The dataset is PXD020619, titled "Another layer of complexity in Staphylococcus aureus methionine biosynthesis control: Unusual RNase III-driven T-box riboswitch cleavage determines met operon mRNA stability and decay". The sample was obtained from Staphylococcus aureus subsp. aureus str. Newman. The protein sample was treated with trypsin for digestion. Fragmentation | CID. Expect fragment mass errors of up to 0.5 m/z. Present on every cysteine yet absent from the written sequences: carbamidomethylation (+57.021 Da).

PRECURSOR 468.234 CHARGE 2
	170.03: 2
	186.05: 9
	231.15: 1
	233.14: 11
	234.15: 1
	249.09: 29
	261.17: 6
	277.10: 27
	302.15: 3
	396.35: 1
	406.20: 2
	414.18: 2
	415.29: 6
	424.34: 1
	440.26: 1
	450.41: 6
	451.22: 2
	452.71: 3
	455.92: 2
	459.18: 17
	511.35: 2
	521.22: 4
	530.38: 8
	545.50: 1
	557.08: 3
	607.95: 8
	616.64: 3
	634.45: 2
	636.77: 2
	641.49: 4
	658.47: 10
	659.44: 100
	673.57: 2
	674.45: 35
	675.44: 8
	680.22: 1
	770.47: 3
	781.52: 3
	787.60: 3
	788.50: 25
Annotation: y2 = 302.15 | y3 = 415.29 | y4 = 530.38 | y5 = 659.44 | y6 = 788.50 | b2 = 277.10 | b3 = 406.20 | b4 = 521.22 | b6 = 781.52 | y5-H2O = 641.49 | y6-H2O = 770.47 | a2 = 249.09 | prec-H2O^2+ = 459.18
Peptide: FEEDLFK[+8.0142], probability 0.99
Modified residues: a heavy SILAC label on K7
Matched intensity: 64%
Backbone bonds with an ion: 6 of 6
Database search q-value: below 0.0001
Source protein: Serine--tRNA ligase (serS, A6QD48)
Taxon: Staphylococcus aureus
Measured neutral mass: 934.453 Da
Residues whose order the peaks leave open: none